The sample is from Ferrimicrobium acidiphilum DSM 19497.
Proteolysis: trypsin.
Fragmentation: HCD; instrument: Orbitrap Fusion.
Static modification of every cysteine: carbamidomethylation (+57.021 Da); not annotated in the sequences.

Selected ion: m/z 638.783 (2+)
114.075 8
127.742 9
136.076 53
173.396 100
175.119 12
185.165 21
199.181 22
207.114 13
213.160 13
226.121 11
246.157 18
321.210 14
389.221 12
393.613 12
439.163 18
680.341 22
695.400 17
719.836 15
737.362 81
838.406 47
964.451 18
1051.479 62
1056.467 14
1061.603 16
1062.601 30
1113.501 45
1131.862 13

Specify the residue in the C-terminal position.
R (arginine).

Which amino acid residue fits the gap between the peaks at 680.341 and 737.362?
Peak-to-peak difference 57.021; matches glycine (G), residue mass 57.021.

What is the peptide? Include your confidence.
YGW[Dioxidation]TGSFAEAR (prob. 90%)

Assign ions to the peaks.
y7 at 737.36, immonium Y at 136.08, y8 at 838.41, y10 at 1113.50, y6 at 680.34, b3 at 439.16, y2 at 246.16, y9 at 1056.47, y1 at 175.12